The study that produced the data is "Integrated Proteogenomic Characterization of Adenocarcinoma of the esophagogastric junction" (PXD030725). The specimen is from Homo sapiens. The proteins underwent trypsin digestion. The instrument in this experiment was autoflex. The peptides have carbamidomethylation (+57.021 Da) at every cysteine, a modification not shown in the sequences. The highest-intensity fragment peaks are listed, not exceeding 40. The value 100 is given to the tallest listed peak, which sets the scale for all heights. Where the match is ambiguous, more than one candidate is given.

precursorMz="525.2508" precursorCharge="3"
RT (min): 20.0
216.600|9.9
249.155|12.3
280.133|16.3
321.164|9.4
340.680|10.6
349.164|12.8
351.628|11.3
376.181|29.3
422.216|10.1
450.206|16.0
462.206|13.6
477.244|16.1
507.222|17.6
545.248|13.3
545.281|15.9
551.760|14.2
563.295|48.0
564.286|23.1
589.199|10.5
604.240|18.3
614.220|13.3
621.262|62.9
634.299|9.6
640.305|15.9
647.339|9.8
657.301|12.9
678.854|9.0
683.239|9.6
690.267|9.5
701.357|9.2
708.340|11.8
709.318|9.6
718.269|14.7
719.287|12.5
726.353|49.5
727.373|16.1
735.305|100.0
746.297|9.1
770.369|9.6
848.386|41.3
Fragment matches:
- 376.181: y3
- 507.222: y4
- 621.262: y5
- 735.305: y6
- 848.386: y7
- 349.164: b3
- 450.206: b4
- 563.295: b5
- 726.353: b6
- 477.244: b8 2+
- 604.240: y5-NH3
- 216.600: b4-H2O 2+
- 545.281: b5-H2O
- 708.340: b6-H2O
- 709.318: b6-NH3
- 321.164: a3
Match: PNHTIYINNMNDK 0.99
Molecular formula: C67H104N20O22S | Mass error: -3.1 ppm | Bond coverage: 8 of 12 | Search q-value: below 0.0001 | Protein match: U2 small nuclear ribonucleoprotein B'' (SNRPB2, P08579) | Precursor neutral mass: 1572.731 Da